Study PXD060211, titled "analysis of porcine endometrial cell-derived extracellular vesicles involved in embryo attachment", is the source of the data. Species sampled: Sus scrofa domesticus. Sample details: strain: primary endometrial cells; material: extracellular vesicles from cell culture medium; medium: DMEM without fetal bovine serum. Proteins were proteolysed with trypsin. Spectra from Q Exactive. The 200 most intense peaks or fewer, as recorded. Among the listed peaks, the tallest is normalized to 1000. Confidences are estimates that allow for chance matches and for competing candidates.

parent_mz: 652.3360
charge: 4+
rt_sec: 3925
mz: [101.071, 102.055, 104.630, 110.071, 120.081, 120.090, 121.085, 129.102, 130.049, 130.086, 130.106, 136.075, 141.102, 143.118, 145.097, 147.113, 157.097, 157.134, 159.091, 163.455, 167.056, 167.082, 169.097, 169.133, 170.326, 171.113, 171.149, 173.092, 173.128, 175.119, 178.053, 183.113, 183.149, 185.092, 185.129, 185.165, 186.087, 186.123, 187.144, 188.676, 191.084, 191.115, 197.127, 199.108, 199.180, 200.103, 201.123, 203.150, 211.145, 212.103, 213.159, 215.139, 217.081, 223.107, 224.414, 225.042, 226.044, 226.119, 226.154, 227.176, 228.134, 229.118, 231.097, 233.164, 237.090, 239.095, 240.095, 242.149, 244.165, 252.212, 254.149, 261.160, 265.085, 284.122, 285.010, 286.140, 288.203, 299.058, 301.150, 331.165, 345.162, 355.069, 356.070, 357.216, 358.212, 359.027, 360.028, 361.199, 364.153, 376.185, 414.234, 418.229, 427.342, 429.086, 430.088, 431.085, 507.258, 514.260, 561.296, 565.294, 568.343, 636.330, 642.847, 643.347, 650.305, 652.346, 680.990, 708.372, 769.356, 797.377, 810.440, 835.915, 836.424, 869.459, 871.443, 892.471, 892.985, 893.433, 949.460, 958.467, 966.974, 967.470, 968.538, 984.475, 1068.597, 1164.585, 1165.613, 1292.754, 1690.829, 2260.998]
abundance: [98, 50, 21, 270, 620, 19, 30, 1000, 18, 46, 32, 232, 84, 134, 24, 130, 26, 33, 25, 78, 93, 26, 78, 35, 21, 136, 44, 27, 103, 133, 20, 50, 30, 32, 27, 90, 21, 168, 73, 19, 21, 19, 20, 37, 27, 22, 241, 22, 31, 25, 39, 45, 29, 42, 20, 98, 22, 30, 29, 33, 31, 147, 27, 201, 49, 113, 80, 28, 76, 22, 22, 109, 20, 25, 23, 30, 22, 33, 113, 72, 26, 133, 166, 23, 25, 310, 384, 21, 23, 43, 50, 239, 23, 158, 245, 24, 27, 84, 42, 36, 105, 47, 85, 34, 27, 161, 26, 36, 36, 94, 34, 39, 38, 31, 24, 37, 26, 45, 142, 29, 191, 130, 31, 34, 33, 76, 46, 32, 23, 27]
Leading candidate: GKDIFIFDGAQHISKPSEAFPSSK
Estimated confidence: 0.99
PTMs: none; Molecular formula: C119H180N30O36; Monoisotopic mass: 2605.3177 Da; Intensity explained: 38%; Backbone bonds with an ion: 12 of 23; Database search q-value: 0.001; Residues the ladder does not order: G1-K2, D8-I13, S14-K15, P16-E18, P21-S23
Identified fragments: 129.10: y1-H2O, 120.08: immonium F, 110.07: immonium H, 418.23: y4, 966.97: y18++, 186.12: b2, 949.46: y9, 967.47: y18++ isotope, 147.11: y1, 301.15: b3, 101.07: immonium Q, 169.10: b2-NH3, 1164.59: y11, 414.23: b4, 102.06: immonium E, 636.33: y6, 130.09: y1-NH3, 893.43: y17++, 376.19: int DIF, 561.30: b5, 199.11: b4-NH3++, 565.29: y5, 130.11: y1-H2O isotope, 869.46: b16-NH3++, 121.09: immonium F isotope, 958.47: y18-NH3++, 284.12: b3-NH3